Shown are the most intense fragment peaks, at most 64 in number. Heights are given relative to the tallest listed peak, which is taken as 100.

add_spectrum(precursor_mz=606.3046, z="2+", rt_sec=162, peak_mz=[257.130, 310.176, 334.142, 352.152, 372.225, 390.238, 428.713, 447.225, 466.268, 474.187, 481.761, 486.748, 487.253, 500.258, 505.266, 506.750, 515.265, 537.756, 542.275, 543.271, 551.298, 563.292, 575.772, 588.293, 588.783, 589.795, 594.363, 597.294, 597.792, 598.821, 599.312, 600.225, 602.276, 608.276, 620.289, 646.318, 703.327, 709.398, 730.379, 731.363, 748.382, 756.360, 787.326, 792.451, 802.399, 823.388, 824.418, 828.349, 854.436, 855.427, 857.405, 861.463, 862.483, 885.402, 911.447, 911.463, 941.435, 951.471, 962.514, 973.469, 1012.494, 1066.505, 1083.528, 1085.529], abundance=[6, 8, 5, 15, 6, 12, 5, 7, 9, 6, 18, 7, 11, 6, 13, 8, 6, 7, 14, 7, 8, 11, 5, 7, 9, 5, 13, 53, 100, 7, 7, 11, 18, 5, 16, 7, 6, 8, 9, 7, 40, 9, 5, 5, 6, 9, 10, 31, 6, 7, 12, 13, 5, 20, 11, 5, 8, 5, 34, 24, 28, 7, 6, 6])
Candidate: QATSDDKGVYK
Estimated probability: 99%
Modified residues: none | Error: +9.6 ppm | Share of listed intensity explained: 39% | Bond coverage: 8 of 10 | Order taken from the database: G8-V9, Y10-K11
Peak annotations:
310.176 y2
447.225 y8-18^2+
466.268 y4
506.750 y9^2+
542.275 y10^2+
594.363 y5
597.294 prec-18^2+
597.792 prec-17^2+
600.225 b6-18
709.398 y6
824.418 y7
885.402 b9-17
911.447 y8
1012.494 y9
1066.505 y10-17
1083.528 y10

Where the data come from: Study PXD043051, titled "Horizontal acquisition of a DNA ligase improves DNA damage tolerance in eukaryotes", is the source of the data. The analysed material came from Adineta vaga. Sample conditions: material: whole animal soluble protein extract. Digestion: trypsin. Tandem mass spectra were obtained on timsTOF Pro.